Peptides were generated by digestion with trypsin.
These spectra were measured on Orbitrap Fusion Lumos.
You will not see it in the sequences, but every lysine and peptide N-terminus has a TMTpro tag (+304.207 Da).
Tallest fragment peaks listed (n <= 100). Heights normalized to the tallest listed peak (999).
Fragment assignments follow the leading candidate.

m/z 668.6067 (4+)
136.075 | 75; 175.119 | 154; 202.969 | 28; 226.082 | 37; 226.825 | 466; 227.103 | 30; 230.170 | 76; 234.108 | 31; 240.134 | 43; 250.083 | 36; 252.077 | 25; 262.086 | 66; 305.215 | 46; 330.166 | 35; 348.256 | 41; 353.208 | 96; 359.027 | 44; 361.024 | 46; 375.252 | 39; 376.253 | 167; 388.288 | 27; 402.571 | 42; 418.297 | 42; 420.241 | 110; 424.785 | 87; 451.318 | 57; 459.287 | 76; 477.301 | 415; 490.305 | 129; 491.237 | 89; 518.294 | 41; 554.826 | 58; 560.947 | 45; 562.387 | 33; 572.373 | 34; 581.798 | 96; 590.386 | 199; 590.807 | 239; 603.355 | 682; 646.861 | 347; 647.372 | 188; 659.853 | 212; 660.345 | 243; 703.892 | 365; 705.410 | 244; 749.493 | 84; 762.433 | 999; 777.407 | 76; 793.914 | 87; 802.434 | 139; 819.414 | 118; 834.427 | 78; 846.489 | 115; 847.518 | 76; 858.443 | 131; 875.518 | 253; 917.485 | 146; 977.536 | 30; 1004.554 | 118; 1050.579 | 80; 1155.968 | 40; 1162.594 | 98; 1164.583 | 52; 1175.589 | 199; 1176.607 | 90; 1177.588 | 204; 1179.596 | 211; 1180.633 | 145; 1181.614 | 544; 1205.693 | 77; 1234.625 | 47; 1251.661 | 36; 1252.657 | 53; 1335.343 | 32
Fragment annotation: 175.119 is y1, 226.825 is y3³⁺, 749.493 is y4, 375.252 is y4²⁺, 424.785 is y5²⁺, 490.305 is y6²⁺, 554.826 is y7²⁺, 1205.693 is y8, 603.355 is y8²⁺, 402.571 is y8³⁺, 646.861 is y9²⁺, 703.892 is y10²⁺, 777.407 is y11²⁺, 834.427 is y12²⁺, 376.253 is b1, 477.301 is b2, 590.386 is b3, 705.410 is b4, 762.433 is b5, 875.518 is b6, 1004.554 is b7, 802.434 is y12-CH4SO²⁺, 459.287 is b2-H2O, 572.373 is b3-H2O, 348.256 is a1, 562.387 is a3, 847.518 is a6, 227.103 is int(PE), 262.086 is int(NM(ox)), 330.166 is int(TID), 305.215 is whole tag
Best match: ATIDGLENM(ox)NSPEMVAAKR - 0.99
Precursor error: +0.4 ppm
Cleavages seen: 17 of 18
Order not fixed by the main ion series: A17-K18